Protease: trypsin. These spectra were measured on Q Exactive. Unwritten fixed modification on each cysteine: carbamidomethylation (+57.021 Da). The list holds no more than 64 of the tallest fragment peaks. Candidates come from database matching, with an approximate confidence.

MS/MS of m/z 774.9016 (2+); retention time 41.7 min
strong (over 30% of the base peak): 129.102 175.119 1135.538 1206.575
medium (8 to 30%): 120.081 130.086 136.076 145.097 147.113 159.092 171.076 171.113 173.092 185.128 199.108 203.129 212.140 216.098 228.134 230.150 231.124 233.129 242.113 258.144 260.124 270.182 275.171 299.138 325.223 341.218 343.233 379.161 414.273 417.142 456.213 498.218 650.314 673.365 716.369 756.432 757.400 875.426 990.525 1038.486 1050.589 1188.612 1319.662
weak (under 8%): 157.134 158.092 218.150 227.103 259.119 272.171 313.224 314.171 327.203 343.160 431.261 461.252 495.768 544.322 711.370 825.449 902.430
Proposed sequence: TKLAPYSN(+0.98)ELQQR, 98%
Precursor error: -3.7 ppm; Share of listed intensity explained: 36%; Precursor neutral mass: 1547.789 Da; Order not fixed by the main ion series: T1-K2, S7-N8, L10-Q12
Fragment ions: 1135.538 y9 | 1206.575 y10 | 175.119 y1 | 136.076 Y immonium | 230.150 b2 | 673.365 y5 | 1319.662 y11 | 325.223 b3-18 | 343.233 b3 | 414.273 b4 | 875.426 y7 | 1038.486 y8 | 212.140 b2-18 | 313.224 int KLA | 544.322 y4 | 158.092 y1-17